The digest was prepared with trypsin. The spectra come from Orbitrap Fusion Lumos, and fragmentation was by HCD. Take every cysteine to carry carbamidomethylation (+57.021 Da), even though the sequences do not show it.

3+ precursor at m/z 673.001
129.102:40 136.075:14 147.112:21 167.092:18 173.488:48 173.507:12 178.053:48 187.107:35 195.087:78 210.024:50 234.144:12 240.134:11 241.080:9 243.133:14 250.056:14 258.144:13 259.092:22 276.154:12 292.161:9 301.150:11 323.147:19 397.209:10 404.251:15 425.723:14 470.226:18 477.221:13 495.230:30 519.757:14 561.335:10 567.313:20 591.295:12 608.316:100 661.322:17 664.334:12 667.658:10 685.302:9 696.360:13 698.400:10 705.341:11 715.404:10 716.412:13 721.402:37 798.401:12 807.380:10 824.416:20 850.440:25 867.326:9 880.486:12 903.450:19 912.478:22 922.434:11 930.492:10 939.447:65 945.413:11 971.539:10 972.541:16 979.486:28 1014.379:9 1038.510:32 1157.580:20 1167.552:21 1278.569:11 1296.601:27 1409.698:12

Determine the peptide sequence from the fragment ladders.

The neutral mass calculated from the precursor m/z 673.001 and charge 3+ is 2015.981 Da.

y series, C-terminal end first, starting from the mass of water plus a proton (19.018):
y1 147.112: +128.094 = K
y2 276.154: +129.042 = E
y3 404.251: +128.097 = K
y4 567.313: +163.062 = Y
y5 696.360: +129.047 = E
y6 824.416: +128.056 = Q
y7 939.447: +115.031 = D
y8 1038.510: +99.063 = V
y9 1167.552: +129.042 = E
y10 1296.601: +129.049 = E
y11 1409.698: +113.097 = L/I
Whole peptide (MH+) minus the last y ion: 607.29 = a gap (residues unknown)

For the b series, read from the N-terminus and start from a proton (1.007):
b2 195.087: +194.080 = a gap consistent with G + H
b3 323.147: +128.060 = Q
b5 495.230: +172.083 = a gap consistent with A + T
b6 608.316: +113.086 = L/I
b7 721.402: +113.086 = L/I
b8 850.440: +129.038 = E
b9 979.486: +129.046 = E

Sequence with mass gaps: (194.080 Da)Q(172.083 Da)LLEEVDQEYKEK. Mass does not tell L from I, so L stands for either.

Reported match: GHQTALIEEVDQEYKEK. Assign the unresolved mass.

Gap 194.080 -> GH (194.080)
Gap 172.083 -> TA (172.085)
Peptide mass: 2015.980 Da (calculated).

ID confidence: confident
Annotated peaks:
129.102  y1-H2O
136.075  immonium Y
147.112  y1
167.092  a2
195.087  b2
241.080  int EE-H2O
243.133  int IE
258.144  y2-H2O
259.092  int EE
276.154  y2
301.150  int QTA
323.147  b3
404.251  y3
425.723  b8²⁺
470.226  y7²⁺
477.221  b5-H2O
495.230  b5
519.757  y8²⁺
567.313  y4
591.295  b6-NH3
608.316  b6
661.322  b12²⁺
696.360  y5
705.341  y11²⁺
721.402  b7
807.380  b14²⁺
824.416  y6
850.440  b8
903.450  y15-NH3²⁺
939.447  y7
979.486  b9
1038.510  y8
1167.552  y9
1278.569  y10-H2O
1296.601  y10
1409.698  y11